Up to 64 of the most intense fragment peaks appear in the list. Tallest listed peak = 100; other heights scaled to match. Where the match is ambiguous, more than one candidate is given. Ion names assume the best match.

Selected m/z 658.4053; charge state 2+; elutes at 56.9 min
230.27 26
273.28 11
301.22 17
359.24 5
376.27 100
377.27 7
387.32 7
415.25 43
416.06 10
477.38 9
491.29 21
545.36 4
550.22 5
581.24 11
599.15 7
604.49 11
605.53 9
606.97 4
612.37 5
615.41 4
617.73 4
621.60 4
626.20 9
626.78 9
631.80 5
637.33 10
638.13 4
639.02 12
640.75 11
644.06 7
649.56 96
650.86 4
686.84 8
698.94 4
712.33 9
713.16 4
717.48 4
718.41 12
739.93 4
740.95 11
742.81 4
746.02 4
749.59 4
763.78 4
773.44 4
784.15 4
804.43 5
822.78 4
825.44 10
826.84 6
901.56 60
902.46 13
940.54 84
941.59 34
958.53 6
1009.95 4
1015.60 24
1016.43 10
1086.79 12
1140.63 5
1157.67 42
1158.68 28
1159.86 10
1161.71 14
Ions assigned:
376.27,y1
491.29,y2
604.49,y3
717.48,y4
804.43,y5
901.56,y6
1015.60,y7
301.22,b1
415.25,b2
712.33,b5
825.44,b6
940.54,b7
581.24,b4-H2O
273.28,a1
387.32,a2
649.56,parent-H2O(2+)
377.27,y1 isotope
416.06,b2 isotope
713.16,b5 isotope
902.46,y6 isotope
941.59,b7 isotope
1016.43,y7 isotope
Match: (tmt)-ANPSLLDK(tmt) [high, 99%]
Precursor mass error: +3.6 ppm; Intensity explained: 63%; Order not shown by the fragments: none

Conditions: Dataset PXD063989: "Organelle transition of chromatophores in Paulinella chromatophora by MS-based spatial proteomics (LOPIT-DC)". The sample originates from Paulinella chromatophora. Spatial proteomics (LOPIT-DC) of the amoeba Paulinella chromatophora to map protein localisation, including the recently acquired photosynthetic chromatophore organelle. Four independent cultures were lysed and fractionated by differential ultracentrifugation into 10 fractions plus whole cell lysate, which were TMT-labelled and pooled per replicate. Conditions of this sample: material: cells; channels: 10 differential centrifugation fractions plus whole cell lysate. The digest was prepared with trypsin. Precursors were fragmented using CID; instrument: Orbitrap Fusion Lumos. Expect fragment mass errors of up to 0.5 m/z.